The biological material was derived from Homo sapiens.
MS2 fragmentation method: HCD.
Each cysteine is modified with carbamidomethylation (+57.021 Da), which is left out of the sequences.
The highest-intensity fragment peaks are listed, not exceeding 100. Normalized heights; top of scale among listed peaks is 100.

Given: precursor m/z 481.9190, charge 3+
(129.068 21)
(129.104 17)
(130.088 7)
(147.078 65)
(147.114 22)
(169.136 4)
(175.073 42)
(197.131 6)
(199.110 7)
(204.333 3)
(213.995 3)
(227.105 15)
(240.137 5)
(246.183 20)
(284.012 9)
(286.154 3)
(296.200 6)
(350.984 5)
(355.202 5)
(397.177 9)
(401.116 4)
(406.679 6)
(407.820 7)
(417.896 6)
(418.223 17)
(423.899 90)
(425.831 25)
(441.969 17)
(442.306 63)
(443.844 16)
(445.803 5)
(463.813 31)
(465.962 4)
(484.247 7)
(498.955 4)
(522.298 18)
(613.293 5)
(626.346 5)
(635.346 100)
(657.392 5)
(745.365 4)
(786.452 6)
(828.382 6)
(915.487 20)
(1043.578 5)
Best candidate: SSPEKEESQPVVK, probability 0.99
Modified residues: none
Precursor mass error: +6.8 ppm
Cleavages seen: 8 of 12
Protein's organism: Homo sapiens
Measured neutral mass: 1442.735 Da
Peak labels:
y1-H2O 129.104
y1-NH3 130.088
a2 147.078
y1 147.114
int(PV-CO) 169.136
b2 175.073
int(PV) 197.131
int(PE-CO) 199.110
int(PE) 227.105
y2 246.183
int(PVV) 296.200
int(PEK) 355.202
y11(3+) 423.899
y4 442.306
int(PEKE) 484.247
y9(2+) 522.298
y11-H2O(2+) 626.346
y11(2+) 635.346
y6 657.392
y7 786.452
y8 915.487
y9 1043.578